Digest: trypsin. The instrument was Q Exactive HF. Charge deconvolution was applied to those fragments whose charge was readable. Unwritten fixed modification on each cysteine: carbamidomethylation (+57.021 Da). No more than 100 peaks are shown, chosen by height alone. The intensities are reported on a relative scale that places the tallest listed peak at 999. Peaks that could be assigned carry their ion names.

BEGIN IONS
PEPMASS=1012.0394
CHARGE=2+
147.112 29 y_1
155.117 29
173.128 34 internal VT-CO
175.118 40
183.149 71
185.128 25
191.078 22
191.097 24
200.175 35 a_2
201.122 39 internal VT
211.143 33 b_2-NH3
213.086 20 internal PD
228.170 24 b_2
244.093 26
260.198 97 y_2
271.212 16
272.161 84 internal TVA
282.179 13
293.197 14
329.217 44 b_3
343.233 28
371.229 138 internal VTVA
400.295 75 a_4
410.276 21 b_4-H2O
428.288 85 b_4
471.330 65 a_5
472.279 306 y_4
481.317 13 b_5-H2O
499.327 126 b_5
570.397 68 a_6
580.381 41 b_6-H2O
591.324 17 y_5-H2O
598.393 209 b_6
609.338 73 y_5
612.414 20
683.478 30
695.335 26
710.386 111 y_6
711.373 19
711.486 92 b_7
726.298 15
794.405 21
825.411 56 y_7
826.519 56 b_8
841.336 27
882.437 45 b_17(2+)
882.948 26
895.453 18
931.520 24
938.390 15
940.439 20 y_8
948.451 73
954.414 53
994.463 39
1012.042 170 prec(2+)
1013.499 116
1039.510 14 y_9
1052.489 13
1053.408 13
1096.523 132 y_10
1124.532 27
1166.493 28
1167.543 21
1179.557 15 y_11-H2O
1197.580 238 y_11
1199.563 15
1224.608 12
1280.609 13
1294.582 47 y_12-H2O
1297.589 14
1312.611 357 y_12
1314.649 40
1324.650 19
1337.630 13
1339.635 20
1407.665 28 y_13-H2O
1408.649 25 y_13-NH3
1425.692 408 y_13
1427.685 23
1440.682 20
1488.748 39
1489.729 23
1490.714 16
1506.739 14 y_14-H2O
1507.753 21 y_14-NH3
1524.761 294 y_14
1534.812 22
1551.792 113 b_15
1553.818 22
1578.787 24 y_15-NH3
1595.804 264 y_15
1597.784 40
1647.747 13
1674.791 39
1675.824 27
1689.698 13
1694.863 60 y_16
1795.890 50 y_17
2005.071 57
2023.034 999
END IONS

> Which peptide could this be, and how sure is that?
KVTVAVIDTGVDDTHPDLK
Certainty: confident, 99%